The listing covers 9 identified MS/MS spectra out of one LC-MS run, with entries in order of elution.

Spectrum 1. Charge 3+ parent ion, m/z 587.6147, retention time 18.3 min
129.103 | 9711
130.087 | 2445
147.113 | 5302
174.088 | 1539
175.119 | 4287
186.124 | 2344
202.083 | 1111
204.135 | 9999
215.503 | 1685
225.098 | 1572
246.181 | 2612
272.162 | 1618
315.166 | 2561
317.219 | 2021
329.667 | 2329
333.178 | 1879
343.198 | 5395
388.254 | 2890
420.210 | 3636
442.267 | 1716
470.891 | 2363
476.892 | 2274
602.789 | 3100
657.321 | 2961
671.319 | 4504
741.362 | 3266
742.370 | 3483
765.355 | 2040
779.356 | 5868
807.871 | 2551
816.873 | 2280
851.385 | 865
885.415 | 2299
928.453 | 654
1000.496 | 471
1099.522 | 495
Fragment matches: 147.113 [y1], 204.135 [y2], 333.178 [y3], 420.210 [y4], 885.415 [y9], 329.667 [b5++], 602.789 [b11++], 671.319 [b12++], 779.356 [b14++], 807.871 [b15++], 129.103 [y1-H2O], 130.087 [y1-NH3], 186.124 [y2-H2O], 315.166 [y3-H2O], 1099.522 [b10-H2O], 225.098 [SH internal]
Call: RTEDRFAPGSSHSEGK, probability 90%
PTMs: none | Elemental formula: C72H113N25O27 | Calculated mass: 1759.8238 Da | Order taken from the database: R1-R5, F6-A7, P8-S11

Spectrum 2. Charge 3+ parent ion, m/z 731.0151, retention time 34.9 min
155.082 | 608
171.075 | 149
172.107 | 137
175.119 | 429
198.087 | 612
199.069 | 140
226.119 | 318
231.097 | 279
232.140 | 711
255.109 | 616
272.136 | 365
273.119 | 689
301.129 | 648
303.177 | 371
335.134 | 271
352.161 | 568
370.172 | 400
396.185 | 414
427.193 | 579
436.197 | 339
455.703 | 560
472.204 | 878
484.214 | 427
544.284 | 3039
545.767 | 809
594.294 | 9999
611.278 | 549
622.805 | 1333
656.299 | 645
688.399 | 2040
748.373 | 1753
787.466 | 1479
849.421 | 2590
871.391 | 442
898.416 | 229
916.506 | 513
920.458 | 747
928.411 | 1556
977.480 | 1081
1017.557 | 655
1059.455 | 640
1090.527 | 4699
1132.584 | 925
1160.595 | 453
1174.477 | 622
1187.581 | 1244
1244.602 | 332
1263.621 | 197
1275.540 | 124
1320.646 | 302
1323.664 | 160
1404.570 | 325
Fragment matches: 688.399 [y6], 787.466 [y7], 916.506 [y8], 1017.557 [y9], 1132.584 [y10], 1263.621 [y11], 1320.646 [y12], 272.136 [b2], 484.214 [b4], 656.299 [b6], 871.391 [b8], 436.197 [b8++], 928.411 [b9], 1059.455 [b10], 1174.477 [b11], 1404.570 [b13], 255.109 [b2-NH3], 352.161 [b3-NH3], 427.193 [b8-H2O++], 455.703 [b9-H2O++], 273.119 [NTG internal]
Call: DRPDATNTGMDTEVGLNKEK, probability 99%
PTMs: none | Elemental formula: C88H147N27O36S | Calculated mass: 2190.0223 Da | Order taken from the database: D1-R2, P3-D4, A5-T6, N7-T8, G15-K20

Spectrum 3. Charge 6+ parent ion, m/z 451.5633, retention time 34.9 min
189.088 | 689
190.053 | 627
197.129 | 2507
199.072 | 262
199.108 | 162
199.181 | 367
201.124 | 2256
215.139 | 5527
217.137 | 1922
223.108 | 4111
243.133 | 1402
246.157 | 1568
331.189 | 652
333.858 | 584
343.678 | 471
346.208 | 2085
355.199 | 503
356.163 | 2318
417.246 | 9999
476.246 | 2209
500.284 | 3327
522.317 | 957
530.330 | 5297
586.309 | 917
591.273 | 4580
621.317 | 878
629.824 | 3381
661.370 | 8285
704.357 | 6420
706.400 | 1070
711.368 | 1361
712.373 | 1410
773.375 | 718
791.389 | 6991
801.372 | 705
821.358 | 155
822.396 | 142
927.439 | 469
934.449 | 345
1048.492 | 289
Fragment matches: 706.400 [y6], 500.284 [y8++], 333.858 [y8+++], 586.309 [y10++], 629.824 [y11++], 934.449 [b8], 1048.492 [b9], 223.108 [a2]
Call: SYSEPEKINEVGLSGDHRPHPTVR, probability 90%
PTMs: none | Elemental formula: C116H182N36O39 | Calculated mass: 2703.3365 Da | Order taken from the database: S1-I8, E10-L13, G15-D16, H17-R18, P19-R24

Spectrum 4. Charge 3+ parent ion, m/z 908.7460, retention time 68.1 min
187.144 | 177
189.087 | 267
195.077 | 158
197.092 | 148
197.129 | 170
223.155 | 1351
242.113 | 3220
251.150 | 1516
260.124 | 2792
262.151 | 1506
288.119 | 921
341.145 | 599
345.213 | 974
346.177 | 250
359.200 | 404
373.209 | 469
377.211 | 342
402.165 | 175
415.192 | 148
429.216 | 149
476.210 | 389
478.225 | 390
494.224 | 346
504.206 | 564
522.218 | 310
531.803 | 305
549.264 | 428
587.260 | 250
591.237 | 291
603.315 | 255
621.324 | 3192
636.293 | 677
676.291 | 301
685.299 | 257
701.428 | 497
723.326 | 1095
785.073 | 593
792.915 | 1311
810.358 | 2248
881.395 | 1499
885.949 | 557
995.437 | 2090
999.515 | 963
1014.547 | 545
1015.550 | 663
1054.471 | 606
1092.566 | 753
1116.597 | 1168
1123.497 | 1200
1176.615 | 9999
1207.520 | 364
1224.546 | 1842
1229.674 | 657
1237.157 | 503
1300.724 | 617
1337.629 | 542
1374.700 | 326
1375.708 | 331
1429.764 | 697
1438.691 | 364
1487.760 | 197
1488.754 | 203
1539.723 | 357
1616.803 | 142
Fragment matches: 262.151 [y2], 478.225 [y4], 549.264 [y5], 636.293 [y6], 723.326 [y7], 810.358 [y8], 881.395 [y9], 995.437 [y10], 1123.497 [y11], 1224.546 [y12], 1337.629 [y13], 1539.723 [y15], 522.218 [b5], 1054.471 [b11], 1207.520 [y12-NH3], 341.145 [b4-H2O], 504.206 [b5-H2O], 591.237 [b6-H2O], 494.224 [a5], 242.113 [SAT-H2O internal], 260.124 [SAT internal], 288.119 [ATD internal], 346.177 [LMT internal], 415.192 [TQNA internal]
Call: ETAGYSSSSALMTTLTQNASSSATDSR, probability 99%
PTMs: none | Elemental formula: C108H178N32O48S | Calculated mass: 2723.2192 Da | Order taken from the database: E1-Y5, S6-L11, T24-D25, S26-R27

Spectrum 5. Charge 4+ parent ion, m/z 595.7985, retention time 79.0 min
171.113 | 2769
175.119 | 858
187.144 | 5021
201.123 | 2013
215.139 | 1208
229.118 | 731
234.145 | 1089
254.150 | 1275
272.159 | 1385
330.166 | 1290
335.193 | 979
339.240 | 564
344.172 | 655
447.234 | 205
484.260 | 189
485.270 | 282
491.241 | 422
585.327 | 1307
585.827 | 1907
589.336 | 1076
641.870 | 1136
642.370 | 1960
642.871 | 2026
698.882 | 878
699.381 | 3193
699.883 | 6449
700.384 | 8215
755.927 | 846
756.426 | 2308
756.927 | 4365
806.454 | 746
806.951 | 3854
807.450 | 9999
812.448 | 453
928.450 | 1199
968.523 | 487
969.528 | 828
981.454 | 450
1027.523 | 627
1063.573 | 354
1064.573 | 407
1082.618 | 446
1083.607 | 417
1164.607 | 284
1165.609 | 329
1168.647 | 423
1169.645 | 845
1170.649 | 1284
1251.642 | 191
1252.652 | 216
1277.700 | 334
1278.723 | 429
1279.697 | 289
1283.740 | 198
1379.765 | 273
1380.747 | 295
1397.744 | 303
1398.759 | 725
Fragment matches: 175.119 [y1], 491.241 [y8++], 229.118 [b2], 928.450 [b7], 1027.523 [b8], 201.123 [a2]
Call: DLWRIEDVMAGLSANKENYR, probability 90%
PTMs: none | Elemental formula: C103H162N30O33S | Calculated mass: 2379.1641 Da | Order taken from the database: D1-L2, W3-D7, M9-L12, S13-Y19

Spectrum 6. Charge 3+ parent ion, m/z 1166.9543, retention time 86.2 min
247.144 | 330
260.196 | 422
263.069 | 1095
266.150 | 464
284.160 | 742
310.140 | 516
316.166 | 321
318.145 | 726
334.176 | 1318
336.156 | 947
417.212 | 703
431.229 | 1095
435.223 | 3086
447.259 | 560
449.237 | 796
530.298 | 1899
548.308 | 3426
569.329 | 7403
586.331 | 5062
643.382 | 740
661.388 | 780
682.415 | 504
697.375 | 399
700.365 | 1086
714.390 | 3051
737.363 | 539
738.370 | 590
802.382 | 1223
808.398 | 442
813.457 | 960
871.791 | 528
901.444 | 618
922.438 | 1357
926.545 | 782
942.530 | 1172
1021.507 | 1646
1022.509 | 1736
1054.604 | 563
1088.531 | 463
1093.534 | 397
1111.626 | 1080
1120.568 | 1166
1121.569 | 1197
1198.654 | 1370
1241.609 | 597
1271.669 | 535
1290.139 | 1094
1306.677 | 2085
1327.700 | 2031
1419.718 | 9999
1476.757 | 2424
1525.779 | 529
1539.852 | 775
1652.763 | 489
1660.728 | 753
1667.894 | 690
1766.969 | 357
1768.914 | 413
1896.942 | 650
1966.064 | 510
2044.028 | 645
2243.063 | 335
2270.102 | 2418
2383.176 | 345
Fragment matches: 260.196 [y2], 569.329 [y5], 682.415 [y6], 942.530 [y8], 1306.677 [y23++], 1419.718 [y25++], 1525.779 [y27++], 449.237 [b4], 548.308 [b5], 661.388 [b6], 1327.700 [b24++], 284.160 [b3-H2O], 431.229 [b4-H2O], 530.298 [b5-H2O], 643.382 [b6-H2O], 1667.894 [b30-H2O++], 247.144 [FV internal], 310.140 [PPD internal], 316.166 [SFV-H2O internal], 318.145 [TSF-H2O internal], 334.176 [SFV internal], 336.156 [TSF internal], 435.223 [TSFV internal], 447.259 [SFVI internal]
Call: ITSFVIPEPSLTSQTVQEVSREQPYLPPDIK, probability 90%
PTMs: none | Elemental formula: C158H252N38O51 | Calculated mass: 3497.8294 Da | Order taken from the database: I1-F4, P7-E8, P9-Q23, P27-D29, I30-K31

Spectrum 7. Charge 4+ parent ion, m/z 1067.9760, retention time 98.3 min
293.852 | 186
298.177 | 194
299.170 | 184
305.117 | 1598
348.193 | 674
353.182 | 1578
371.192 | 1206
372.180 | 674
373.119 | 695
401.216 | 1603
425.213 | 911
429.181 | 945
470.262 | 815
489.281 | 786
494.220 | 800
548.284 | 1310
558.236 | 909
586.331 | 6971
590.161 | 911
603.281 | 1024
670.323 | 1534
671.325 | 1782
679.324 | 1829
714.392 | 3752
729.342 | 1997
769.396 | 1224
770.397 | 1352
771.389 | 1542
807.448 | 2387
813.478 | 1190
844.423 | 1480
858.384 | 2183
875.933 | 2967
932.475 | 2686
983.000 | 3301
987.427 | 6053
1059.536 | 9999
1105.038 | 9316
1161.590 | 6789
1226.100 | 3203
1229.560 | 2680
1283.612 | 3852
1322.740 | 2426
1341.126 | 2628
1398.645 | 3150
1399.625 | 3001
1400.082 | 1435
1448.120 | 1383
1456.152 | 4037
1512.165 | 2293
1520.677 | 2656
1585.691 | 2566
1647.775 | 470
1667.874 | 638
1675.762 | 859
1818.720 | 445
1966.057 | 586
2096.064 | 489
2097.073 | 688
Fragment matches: 401.216 [y3], 548.284 [y4], 679.324 [y5], 875.933 [y14++], 932.475 [y15++], 983.000 [y16++], 1105.038 [y18++], 1226.100 [y20++], 1283.612 [y21++], 1341.126 [y22++], 1398.645 [y23++], 1456.152 [y24++], 1520.677 [y25++], 729.342 [b7], 858.384 [b8], 987.427 [b9], 494.220 [b9++], 1229.560 [b11], 1818.720 [b16], 1512.165 [y25-NH3++], 372.180 [EEL internal]
Call: AEAEKAEEELEEDDDDELDETLSERLWGLTEMFPER, probability 90%
PTMs: none | Elemental formula: C180H274N44O74S | Calculated mass: 4267.8751 Da | Order taken from the database: A1-E7, L10-E11, E17-L18, D19-E20, S23-E31, P34-R36

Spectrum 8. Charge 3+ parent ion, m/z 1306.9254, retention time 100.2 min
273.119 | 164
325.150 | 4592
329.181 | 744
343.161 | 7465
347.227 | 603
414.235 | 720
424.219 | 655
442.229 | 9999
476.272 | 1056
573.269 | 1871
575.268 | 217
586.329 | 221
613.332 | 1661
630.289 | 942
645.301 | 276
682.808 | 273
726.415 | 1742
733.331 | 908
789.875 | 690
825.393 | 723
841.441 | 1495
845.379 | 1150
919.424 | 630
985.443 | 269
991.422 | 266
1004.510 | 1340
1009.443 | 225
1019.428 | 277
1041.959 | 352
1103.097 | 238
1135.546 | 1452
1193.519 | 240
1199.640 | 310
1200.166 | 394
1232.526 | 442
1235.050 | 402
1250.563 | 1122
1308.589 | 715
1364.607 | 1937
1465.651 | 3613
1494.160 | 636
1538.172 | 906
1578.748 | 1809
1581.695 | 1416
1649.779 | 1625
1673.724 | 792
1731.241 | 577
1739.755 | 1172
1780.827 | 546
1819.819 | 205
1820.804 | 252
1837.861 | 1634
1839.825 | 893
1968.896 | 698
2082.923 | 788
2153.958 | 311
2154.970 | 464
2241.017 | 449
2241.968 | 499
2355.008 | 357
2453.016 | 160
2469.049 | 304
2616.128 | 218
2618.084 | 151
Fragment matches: 347.227 [y3], 476.272 [y4], 613.332 [y5], 726.415 [y6], 841.441 [y7], 1004.510 [y8], 1135.546 [y9], 1250.563 [y10], 1364.607 [y11], 682.808 [y11++], 1465.651 [y12], 733.331 [y12++], 1578.748 [y13], 789.875 [y13++], 1649.779 [y14], 825.393 [y14++], 1780.827 [y15], 1837.861 [y16], 919.424 [y16++], 1968.896 [y17], 2082.923 [y18], 1041.959 [y18++], 2153.958 [y19], 2241.017 [y20], 2355.008 [y21], 2469.049 [y22], 1235.050 [y22++], 2616.128 [y23], 1308.589 [y23++], 1494.160 [y28++], 1673.724 [y32++], 343.161 [b3], 442.229 [b4], 573.269 [b5], 630.289 [b6], 845.379 [b8], 1820.804 [y16-NH3], 325.150 [b3-H2O], 424.219 [b4-H2O], 1819.819 [b19-NH3], 414.235 [a4], 273.119 [GQS internal], 329.181 [TQV internal], 2154.970 [y19 M+1]
Call: [Acetyl]-ATQVMGQSSGGGSLFNNSANMGMALTNDMYDLHELSK, probability 90%
PTMs: acetylation on the N-terminus | Elemental formula: C162H256N46O59S4 | Calculated mass: 3917.7329 Da | Order taken from the database: A1-Q3, Q7-S8, G10-L14, L35-K37

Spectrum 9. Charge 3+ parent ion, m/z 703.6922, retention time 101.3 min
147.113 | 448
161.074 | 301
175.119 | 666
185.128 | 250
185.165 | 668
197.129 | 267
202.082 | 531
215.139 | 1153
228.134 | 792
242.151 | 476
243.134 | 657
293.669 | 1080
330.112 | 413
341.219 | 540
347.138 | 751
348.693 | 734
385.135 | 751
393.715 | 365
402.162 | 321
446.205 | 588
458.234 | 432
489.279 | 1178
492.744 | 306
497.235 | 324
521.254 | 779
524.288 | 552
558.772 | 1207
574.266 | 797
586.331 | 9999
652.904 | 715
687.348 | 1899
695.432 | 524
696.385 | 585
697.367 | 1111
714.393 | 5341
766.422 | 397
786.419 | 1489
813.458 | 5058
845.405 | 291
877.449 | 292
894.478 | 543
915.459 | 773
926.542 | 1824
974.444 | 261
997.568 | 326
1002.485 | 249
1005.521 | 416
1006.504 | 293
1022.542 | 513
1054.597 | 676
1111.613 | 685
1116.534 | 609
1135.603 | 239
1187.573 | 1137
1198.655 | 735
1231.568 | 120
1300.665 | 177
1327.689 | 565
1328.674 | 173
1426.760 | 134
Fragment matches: 147.113 [y1], 524.288 [y4], 766.422 [y6], 894.478 [y7], 1022.542 [y8], 1135.603 [y9], 243.134 [b2], 974.444 [b9], 877.449 [y7-NH3], 1005.521 [y8-NH3], 215.139 [a2]
Call: LEPGDDFSLIQQEIFMVK, probability 90%
PTMs: none | Elemental formula: C96H149N21O30S | Calculated mass: 2108.0500 Da | Order taken from the database: L1-E2, P3-L9, E13-I14, F15-V17

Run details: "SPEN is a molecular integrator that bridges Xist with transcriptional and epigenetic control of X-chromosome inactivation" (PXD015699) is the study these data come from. Sample origin: Mus musculus. The sample: material: nuclear extract; extract: GFP-trap immunoprecipitate. Proteolytic enzyme: trypsin. The peptide ions were fragmented by HCD; the mass spectrometer was Q Exactive HF-X.